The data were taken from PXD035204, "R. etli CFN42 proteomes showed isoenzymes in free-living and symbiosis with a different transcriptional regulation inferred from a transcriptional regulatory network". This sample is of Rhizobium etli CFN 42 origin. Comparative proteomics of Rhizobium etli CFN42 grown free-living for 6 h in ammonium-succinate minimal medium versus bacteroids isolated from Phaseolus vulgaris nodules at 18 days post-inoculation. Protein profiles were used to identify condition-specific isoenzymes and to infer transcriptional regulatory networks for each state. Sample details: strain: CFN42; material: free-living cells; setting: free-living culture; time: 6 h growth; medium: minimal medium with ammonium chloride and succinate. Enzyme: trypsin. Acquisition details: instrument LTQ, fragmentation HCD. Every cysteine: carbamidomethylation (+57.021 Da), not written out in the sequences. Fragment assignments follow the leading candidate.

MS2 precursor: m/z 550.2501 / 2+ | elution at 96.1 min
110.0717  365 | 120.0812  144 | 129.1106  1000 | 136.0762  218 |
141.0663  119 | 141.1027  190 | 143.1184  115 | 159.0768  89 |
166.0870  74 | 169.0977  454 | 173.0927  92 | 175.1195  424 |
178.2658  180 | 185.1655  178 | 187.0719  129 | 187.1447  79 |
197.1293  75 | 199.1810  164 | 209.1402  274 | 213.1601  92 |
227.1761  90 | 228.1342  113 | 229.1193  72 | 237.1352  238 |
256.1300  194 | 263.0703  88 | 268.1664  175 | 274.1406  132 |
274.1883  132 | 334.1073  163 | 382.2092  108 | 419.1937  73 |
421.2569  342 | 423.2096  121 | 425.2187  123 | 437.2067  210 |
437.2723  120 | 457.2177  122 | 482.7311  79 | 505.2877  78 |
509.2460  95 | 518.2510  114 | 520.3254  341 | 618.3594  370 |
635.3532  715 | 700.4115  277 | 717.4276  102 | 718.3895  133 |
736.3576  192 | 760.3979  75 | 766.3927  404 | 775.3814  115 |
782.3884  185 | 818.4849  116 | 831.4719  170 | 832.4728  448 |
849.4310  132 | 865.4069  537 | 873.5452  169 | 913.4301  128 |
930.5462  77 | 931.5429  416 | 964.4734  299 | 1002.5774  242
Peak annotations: 120.0812 = imm. F, 159.0768 = a2, 175.1195 = y1, 187.0719 = b2, 274.1883 = y2, 334.1073 = b3, 421.2569 = y3, 425.2187 = y7-CH4SO^2, 457.2177 = y7^2, 518.2510 = prec-CH4SO^2, 520.3254 = y4, 635.3532 = y5, 766.3927 = y6, 849.4310 = y7-CH4SO, 913.4301 = y7
Ranked matches:
1) ADM[Oxidation]MDVFVR (probable)
Molecular formula: C46H74N12O15S2; Theoretical neutral mass: 1098.4838 Da; Bonds covered: 7 of 8; Protein: Aminopyrimidine aminohydrolase (RHE_CH00249, Q2KDL4); Protein positions: 204-212; Neutral mass: 1098.486 Da; Residues the ladder does not order: A1-D2